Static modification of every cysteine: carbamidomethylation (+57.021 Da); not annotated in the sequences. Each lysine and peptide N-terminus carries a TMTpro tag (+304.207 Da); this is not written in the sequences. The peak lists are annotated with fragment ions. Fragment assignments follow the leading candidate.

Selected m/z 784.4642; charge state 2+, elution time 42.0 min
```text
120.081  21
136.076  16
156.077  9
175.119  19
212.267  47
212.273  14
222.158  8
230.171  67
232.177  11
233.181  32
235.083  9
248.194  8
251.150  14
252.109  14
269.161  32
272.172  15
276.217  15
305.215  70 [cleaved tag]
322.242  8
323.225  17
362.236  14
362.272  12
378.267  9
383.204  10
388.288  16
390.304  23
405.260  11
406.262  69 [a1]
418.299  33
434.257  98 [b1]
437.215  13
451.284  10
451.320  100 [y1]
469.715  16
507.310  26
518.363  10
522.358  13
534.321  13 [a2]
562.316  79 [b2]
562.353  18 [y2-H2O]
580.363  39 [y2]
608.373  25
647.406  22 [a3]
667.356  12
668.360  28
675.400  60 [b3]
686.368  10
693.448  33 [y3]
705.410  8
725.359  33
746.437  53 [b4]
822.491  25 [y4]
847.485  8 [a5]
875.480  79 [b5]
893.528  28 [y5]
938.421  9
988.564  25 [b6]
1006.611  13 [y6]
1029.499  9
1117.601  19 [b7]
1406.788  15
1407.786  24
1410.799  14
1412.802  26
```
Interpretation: EQLAELEK
Probability correct: 99%
PTMs: only the fixed ones; Calculated mass: 1566.9114 Da; Error: +1.5 ppm; Cleavages seen: 7 of 7; Protein's organism: Rattus norvegicus

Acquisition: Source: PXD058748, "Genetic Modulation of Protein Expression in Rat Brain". Sample organism: Rattus norvegicus. The sample: material: whole brain. Digested with trypsin. Fragmentation: HCD; instrument: Orbitrap Fusion.